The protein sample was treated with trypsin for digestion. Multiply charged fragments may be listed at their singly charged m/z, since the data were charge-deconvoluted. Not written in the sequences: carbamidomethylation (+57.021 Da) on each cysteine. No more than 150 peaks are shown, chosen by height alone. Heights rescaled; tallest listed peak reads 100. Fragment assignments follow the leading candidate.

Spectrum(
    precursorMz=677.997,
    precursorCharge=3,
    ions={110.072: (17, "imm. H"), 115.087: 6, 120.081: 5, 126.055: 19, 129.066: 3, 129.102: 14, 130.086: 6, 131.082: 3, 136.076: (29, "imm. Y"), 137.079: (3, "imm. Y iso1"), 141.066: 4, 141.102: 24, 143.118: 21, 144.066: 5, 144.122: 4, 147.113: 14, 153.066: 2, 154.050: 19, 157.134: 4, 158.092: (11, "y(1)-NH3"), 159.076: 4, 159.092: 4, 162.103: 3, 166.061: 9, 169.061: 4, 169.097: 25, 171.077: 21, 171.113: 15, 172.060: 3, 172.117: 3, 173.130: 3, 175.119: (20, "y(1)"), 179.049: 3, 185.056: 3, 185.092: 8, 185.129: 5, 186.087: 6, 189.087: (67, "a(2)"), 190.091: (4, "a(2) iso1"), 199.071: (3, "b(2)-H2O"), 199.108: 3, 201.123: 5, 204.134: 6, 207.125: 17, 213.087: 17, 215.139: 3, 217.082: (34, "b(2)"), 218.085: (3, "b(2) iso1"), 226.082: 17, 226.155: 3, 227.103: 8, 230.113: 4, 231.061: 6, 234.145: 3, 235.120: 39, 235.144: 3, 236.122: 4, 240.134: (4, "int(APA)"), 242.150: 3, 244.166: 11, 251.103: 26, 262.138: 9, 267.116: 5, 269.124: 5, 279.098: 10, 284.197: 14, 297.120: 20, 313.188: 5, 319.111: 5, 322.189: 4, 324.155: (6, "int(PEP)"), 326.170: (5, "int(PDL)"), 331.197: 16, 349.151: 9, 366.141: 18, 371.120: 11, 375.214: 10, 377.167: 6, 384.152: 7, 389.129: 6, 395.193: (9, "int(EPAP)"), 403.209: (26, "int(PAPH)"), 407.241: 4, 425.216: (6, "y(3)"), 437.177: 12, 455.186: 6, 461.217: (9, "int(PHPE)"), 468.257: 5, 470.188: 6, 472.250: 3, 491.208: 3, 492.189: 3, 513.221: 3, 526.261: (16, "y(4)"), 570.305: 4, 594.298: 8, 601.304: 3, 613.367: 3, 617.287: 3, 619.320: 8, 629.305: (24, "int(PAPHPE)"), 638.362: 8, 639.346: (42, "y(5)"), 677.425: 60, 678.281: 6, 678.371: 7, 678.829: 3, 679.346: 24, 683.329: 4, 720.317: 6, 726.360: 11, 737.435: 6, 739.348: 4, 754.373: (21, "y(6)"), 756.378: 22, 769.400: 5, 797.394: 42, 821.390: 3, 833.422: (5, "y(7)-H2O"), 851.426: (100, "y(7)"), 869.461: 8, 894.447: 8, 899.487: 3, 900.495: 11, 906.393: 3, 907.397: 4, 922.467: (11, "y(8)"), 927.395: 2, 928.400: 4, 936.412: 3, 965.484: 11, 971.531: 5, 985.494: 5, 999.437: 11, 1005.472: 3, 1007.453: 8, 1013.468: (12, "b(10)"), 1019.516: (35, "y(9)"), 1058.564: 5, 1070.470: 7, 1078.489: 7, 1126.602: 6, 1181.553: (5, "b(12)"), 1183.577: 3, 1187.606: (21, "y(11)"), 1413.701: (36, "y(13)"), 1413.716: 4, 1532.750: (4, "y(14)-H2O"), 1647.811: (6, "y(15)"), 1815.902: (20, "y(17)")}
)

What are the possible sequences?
{"SEPAPHPEPAPAPDLTYSR": "99%"}

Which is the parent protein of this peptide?
Helicase domino (LOC118266794, A0A9R0F3K4, Spodoptera frugiperda), residues 1402 to 1420.